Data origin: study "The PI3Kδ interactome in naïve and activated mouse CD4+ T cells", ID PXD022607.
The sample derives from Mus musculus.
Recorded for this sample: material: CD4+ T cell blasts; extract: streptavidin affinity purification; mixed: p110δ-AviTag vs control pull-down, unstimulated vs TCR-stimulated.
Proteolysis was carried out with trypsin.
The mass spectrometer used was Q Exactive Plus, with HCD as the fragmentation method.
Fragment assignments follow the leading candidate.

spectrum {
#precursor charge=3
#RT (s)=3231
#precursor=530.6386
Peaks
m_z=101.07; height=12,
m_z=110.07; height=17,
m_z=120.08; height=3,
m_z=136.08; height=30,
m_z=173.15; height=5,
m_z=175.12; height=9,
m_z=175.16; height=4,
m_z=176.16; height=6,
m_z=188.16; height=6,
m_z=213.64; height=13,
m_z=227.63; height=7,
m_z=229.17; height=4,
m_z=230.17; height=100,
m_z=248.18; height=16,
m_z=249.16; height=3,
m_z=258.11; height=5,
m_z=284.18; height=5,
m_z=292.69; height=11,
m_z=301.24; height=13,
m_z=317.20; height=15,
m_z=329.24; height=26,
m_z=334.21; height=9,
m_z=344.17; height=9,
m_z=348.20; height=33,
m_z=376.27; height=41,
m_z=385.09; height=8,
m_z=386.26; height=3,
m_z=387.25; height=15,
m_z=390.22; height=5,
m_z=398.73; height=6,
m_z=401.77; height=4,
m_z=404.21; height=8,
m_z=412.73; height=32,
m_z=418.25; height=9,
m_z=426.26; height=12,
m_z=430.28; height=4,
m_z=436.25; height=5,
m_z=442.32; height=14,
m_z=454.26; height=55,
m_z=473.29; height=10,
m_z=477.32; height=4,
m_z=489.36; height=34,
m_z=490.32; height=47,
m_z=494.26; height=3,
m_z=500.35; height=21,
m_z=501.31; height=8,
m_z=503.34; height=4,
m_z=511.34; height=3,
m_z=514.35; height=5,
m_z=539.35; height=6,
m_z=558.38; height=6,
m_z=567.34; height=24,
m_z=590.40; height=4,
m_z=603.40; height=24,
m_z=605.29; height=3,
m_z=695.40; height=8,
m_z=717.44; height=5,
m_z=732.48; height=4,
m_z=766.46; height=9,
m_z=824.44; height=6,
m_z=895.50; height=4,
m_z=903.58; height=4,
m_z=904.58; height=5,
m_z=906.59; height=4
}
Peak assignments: 376.27 = y1+, 490.32 = y2+, 603.40 = y3+, 766.46 = y4+, 895.50 = y5+, 317.20 = b1+, 454.26 = b2+, 227.63 = b2++, 567.34 = b3+, 284.18 = b3++, 695.40 = b4+, 348.20 = b4++, 824.44 = b5+, 412.73 = b5++, 494.26 = b6++, 473.29 = y2-NH3+, 436.25 = b2-H2O+, 404.21 = b5-NH3++, 426.26 = a2+, 539.35 = a3+, 258.11 = internal QE, 101.07 = imm(Q), 110.07 = imm(H), 136.08 = imm(Y), 230.17 = whole tag
Suggested sequence: (+229.16)-SHLQEYLNK(+229.16)
ID confidence: 99%
Molecular formula: C66[13C]8H118N16[15N]2O20; Calculated mass: 1588.8979 Da; Mass error: -2.5 ppm; Explained intensity: 62%; Cleavages seen: 8 of 8; Protein: Phosphatidylinositol 4-kinase alpha (Pi4ka, E9Q3L2); Residues: 1081-1089; Protein's organism: Mus musculus